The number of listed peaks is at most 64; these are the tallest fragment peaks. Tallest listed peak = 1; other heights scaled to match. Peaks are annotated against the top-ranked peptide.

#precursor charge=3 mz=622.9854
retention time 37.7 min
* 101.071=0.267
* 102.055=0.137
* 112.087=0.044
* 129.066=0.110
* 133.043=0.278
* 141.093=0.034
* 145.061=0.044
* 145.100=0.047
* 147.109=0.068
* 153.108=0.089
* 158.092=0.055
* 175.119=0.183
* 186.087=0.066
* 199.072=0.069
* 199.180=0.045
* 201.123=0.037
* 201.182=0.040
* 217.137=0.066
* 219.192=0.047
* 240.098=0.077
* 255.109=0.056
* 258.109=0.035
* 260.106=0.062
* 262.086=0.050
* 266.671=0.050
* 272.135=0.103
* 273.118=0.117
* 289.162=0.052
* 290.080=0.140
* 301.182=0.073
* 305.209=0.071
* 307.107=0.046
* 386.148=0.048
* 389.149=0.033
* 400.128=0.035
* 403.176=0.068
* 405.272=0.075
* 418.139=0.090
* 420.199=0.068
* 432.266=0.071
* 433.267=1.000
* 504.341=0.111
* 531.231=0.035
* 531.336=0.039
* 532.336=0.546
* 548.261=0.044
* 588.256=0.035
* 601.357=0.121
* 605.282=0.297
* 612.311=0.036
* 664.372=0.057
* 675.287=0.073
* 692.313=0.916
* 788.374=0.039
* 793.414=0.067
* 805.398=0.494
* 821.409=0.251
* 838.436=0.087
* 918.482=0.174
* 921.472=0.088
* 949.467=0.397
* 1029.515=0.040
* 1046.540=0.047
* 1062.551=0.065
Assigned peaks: y1 = 175.12, y2 = 289.16, y3 = 420.20, y4 = 548.26, y5 = 605.28, y6 = 692.31, y7 = 805.40, y8 = 918.48, y9 = 1046.54, b1 = 433.27, b2 = 532.34, b4 = 821.41, b5 = 949.47, b6 = 1062.55, y1-NH3 = 158.09, y2-NH3 = 272.14, y3-NH3 = 403.18, y4-NH3 = 531.23, y5-NH3 = 588.26, y6-NH3 = 675.29, y7-NH3 = 788.37, y9-NH3 = 1029.52, a1 = 405.27, a2 = 504.34, a3 = 664.37, a4 = 793.41, a5 = 921.47, int(SG) = 145.06, int(GQ) = 186.09, int(IS) = 201.12, int(EQ-H2O) = 240.10, int(SGQ-H2O) = 255.11, int(EQ) = 258.11, int(VC[Carbamidomethyl]) = 260.11, int(C[Carbamidomethyl]E-CO) = 262.09, int(SGQ) = 273.12, int(C[Carbamidomethyl]E) = 290.08, int(VC[Carbamidomethyl]E) = 389.15, int(C[Carbamidomethyl]EQ-H2O) = 400.13, int(C[Carbamidomethyl]EQ) = 418.14, Q immonium = 101.07, E immonium = 102.06, R-NH3 immonium = 112.09, C(cam) immonium = 133.04
Top candidate: [iTRAQ8plex]-QVC[Carbamidomethyl]EQLISGQMNR, 0.99
Chemical formula: C69[13C]7H131N24[15N]O25S2 | Monoisotopic mass: 1865.9395 Da | Share of listed intensity explained: 85% | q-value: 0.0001 | Residues the ladder does not order: C3-E4

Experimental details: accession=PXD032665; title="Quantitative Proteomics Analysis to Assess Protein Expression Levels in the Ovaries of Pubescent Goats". Sample origin: Capra hircus. Sample conditions: strain: Anhui white goat; material: ovary; itraq mix: prepubertal and pubertal ovaries. Protease for the digest: trypsin. Instrument for these spectra: Q Exactive HF.